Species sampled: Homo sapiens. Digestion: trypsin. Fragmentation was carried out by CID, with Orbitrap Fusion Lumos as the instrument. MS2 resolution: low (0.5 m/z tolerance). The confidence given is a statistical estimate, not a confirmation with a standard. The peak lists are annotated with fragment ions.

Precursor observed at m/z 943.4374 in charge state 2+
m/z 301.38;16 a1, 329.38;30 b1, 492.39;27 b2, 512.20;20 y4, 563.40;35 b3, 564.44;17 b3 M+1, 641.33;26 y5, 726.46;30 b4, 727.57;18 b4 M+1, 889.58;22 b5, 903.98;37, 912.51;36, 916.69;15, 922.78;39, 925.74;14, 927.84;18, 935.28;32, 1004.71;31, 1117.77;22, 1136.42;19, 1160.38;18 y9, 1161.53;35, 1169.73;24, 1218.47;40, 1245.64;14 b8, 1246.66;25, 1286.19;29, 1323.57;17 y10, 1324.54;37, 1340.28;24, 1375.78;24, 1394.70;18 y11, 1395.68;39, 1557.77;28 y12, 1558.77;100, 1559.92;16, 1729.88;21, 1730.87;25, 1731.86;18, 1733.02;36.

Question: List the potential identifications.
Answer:
1) [TMT6plex]-VYAYYNLEESC[Methylthio]TR (near certain, 99%)

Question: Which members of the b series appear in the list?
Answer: b1, b2, b3, b4, b5 and b8.

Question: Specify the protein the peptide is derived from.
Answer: Complement C3 (C3, P01024), residues 1479 to 1491.

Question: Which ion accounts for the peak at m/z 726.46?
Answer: The ion b4 accounts for m/z 726.46: the first 4 residues (VYAY), charge 1+.